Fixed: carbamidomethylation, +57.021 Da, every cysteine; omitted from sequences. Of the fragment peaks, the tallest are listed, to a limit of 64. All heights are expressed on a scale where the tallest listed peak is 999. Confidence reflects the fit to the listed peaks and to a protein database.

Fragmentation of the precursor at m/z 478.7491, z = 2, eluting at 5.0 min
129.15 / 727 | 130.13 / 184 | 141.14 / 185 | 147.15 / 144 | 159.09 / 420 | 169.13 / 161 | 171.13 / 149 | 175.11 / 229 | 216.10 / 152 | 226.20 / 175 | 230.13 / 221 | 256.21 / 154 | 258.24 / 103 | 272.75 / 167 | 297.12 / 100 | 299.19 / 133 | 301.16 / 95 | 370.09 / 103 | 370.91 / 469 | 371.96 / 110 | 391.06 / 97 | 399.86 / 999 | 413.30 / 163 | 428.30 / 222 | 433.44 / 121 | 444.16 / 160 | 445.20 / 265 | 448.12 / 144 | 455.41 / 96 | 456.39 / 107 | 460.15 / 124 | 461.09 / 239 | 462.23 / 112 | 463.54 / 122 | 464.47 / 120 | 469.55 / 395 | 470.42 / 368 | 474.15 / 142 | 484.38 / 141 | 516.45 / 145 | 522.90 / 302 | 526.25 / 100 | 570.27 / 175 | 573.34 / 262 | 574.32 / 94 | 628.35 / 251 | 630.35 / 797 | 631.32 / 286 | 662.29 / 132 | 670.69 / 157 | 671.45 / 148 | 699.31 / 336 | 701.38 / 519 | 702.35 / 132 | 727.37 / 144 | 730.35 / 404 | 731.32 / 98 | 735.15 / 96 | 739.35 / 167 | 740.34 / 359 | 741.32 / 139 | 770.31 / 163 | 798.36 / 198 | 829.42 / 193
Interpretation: TGPAGGAGAAAR [99%]
Formula: C38H65N15O14
Explained intensity: 37%
Order taken from the database: T1-G2, G6-A7, G8-A11
Ions assigned: b2-H2O (141.14) | b2 (159.09) | y1 (175.11) | b3 (256.21) | a4 or y3-H2O (299.19) | y10(2+) (399.86) | y11(2+) or y5-NH3 (428.30) | y5 (445.20) | parent-H2O(2+) (469.55) | y7 (573.34) | y7 M+1 (574.32) | y8 (630.35) | y8 M+1 (631.32) | y9 (701.38) | y9 M+1 (702.35) | y10 (798.36)

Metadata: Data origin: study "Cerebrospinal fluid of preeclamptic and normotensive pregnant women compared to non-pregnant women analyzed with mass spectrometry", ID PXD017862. Organism of origin: Homo sapiens. The digest was prepared with trypsin. Spectra from Orbitrap Fusion Lumos. Fragment masses are of low resolution, good to about 0.5 m/z.